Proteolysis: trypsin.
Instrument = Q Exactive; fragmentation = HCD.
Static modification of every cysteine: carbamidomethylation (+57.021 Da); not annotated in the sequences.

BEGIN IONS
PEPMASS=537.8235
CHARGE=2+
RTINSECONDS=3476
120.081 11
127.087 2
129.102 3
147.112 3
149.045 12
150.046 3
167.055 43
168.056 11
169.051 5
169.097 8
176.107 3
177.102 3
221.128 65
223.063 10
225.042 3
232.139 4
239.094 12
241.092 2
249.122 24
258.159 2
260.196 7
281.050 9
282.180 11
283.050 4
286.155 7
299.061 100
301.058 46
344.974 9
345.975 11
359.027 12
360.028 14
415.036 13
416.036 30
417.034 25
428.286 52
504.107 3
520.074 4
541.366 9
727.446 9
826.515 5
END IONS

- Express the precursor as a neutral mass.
  M = (m/z − 1.00728) × 2 = 1073.632 Da.

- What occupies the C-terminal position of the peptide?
  K (lysine).

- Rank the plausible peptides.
  - TFVWIPALK, 99%

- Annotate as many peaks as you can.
  - 147.112: y1
- 260.196: y2
- 428.286: y4
- 541.366: y5
- 727.446: y6
- 826.515: y7
- 249.122: b2
- 129.102: y1-H2O
- 221.128: a2
- 282.180: internal IPA
- 120.081: F immonium

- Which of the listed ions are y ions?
  y1, y2, y4, y5, y6 and y7.

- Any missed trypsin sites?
  There are none.

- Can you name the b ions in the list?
  b2.